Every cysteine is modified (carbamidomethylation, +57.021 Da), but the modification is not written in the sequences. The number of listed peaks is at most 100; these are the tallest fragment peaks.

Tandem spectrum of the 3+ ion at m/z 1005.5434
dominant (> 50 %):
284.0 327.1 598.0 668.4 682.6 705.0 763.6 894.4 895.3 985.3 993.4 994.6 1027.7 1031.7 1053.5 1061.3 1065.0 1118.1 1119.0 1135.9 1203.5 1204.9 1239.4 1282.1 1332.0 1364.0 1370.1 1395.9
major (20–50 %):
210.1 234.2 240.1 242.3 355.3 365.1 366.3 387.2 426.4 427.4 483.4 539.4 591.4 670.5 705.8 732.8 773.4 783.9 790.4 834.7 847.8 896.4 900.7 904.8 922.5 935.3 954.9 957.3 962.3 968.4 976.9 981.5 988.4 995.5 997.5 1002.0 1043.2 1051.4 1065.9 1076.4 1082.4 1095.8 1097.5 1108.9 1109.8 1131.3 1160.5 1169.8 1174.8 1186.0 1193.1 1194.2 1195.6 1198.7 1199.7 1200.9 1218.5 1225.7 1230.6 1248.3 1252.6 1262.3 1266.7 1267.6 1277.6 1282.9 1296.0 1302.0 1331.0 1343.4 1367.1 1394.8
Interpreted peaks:
234.2: y2 +SK
365.1: y3 +M
591.4: y5 +LL
894.4: y8 +MGD
993.4: y9 +V
1394.8: y13
1331.0: y24^2
284.0: b3 +VAI
355.3: b4 +A
539.4: b6 +AL
668.4: b7 +E
1061.3: b20^2 or y19^2
Assignment: VAIAALEILQEEKLVENSAVMGDLLMSK (confidence 0.99)
Modified residues: none
Elemental formula: C132H228N32O43S2
Bond coverage: 10 of 27
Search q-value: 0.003
Protein: Probable ornithine aminotransferase, mitochondrial (oatr-1, Q18040)
Residues: 313-340
Stretches of unproven order: V1-I3, A5-L6, I8-V15, E16-A19, M21-D23, S27-K28

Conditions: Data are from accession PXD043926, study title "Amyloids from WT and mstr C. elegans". The analysed material came from Caenorhabditis elegans. Experimental condition: strain: N2; genotype: wild type; material: whole worms; time: young adult; extract: amyloid enrichment (water-recovered, NaCl-precipitated insoluble fraction). Peptides were produced with trypsin as the protease. Spectra from Orbitrap Fusion Lumos, fragmentation method HCD. Expect fragment mass errors of up to 0.5 m/z.